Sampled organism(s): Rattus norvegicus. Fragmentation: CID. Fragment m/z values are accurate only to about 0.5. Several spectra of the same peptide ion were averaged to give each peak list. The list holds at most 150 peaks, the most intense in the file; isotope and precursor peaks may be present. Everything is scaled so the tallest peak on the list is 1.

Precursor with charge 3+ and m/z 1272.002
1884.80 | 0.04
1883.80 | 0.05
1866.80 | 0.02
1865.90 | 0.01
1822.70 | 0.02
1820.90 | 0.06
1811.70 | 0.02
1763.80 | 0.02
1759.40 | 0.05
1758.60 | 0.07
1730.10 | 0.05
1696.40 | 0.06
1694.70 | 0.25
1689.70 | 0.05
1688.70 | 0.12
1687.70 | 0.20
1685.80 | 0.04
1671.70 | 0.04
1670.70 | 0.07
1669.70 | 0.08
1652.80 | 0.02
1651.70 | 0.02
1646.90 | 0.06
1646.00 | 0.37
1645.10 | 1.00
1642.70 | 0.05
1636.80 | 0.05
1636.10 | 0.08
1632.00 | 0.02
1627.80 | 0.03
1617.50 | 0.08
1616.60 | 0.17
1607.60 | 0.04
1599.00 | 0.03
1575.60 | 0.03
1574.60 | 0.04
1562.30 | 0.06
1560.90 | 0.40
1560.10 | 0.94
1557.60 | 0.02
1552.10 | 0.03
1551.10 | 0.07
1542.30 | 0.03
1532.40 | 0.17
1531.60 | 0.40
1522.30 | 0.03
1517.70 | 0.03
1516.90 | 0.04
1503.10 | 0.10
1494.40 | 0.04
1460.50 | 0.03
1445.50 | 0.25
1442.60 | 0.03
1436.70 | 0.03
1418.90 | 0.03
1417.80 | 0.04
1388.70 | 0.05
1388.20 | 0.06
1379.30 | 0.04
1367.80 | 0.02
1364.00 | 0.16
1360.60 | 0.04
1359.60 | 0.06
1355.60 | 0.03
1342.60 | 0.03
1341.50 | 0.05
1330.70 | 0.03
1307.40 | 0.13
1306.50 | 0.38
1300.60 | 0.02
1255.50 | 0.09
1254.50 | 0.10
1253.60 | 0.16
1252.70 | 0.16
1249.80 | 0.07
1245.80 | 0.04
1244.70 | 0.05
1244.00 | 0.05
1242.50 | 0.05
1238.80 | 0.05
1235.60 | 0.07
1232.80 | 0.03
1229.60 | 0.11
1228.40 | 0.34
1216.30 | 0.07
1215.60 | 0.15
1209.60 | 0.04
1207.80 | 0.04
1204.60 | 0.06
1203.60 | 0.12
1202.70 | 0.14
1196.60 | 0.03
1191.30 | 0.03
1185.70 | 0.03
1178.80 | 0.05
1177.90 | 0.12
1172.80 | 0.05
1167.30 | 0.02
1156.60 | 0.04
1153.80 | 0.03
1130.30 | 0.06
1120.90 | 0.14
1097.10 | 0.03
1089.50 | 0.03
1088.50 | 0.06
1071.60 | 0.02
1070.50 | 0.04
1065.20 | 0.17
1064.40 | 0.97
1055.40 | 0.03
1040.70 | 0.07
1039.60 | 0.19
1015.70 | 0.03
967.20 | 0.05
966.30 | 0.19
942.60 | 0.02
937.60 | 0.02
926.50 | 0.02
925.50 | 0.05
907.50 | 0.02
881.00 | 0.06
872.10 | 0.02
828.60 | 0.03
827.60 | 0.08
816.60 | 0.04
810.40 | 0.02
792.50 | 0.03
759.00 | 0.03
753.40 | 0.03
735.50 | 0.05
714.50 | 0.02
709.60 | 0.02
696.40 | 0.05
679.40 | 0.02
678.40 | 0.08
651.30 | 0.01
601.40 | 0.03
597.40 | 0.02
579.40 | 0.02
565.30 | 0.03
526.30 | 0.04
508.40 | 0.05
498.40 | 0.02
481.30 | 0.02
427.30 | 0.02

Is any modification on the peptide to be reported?
No.

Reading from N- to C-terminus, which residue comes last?
Arginine [R].

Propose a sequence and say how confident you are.
VAGAGAVGLGGDYDGVTNLPVGLEDVSKYPDLIAELLR (prob. 99%)

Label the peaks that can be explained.
601.40 (y5+) | 714.50 (y6+ +I) | 827.60 (y7+ +L) | 942.60 (y8+ +D) | 1039.60 (y9+ +P) | 1202.70 (y10+ +Y) | 1330.70 (y11+ +K) | 1417.80 (y12+ +S) | 1516.90 (y13+ +V) | 1632.00 (y14+ +D) | 966.30 (y17++ +GLE) | 1064.40 (y19++ +PV) | 1120.90 (y20++ +L) | 1177.90 (y21++ +N) | 1228.40 (y22++ +T) | 1306.50 (y24++ +GV) | 1364.00 (y25++ +D) | 1445.50 (y26++ +Y) | 1503.10 (y27++ +D) | 1531.60 (y28++ +G) | 1560.10 (y29++ +G) | 1616.60 (y30++ +L) | 1645.10 (y31++ +G) | 1694.70 (y32++ +V) | 1730.10 (y33++ +A) | 1758.60 (y34++ +G) | 1215.60 (y36+++ +GA) | 427.30 (b6+) | 526.30 (b7+ +V) | 753.40 (b10+ +GLG) | 810.40 (b11+ +G) | 1088.50 (b13+ +DY) | 1359.60 (b16+ +DGV) | 1574.60 (b18+ +TN) | 1687.70 (b19+ +L) | 678.40 (b9-H2O+) | 907.50 (b12-H2O+) | 679.40 (b9-H2O+ M+1) | 828.60 (y7+ M+1) | 1040.70 (y9+ M+1) | 1089.50 (b13+ M+1) | 1360.60 (b16+ M+1) | 1418.90 (y12+ M+1) | 1575.60 (b18+ M+1) | 1688.70 (b19+ M+1)

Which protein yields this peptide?
Dipeptidase 1 (Dpep1, P31430), residues 293 to 330.

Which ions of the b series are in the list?
b6, b7, b10, b11, b13, b16, b18 and b19.

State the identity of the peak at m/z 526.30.
The identity of the m/z 526.30 peak is b7+: the first 7 residues (VAGAGAV), charge 1+.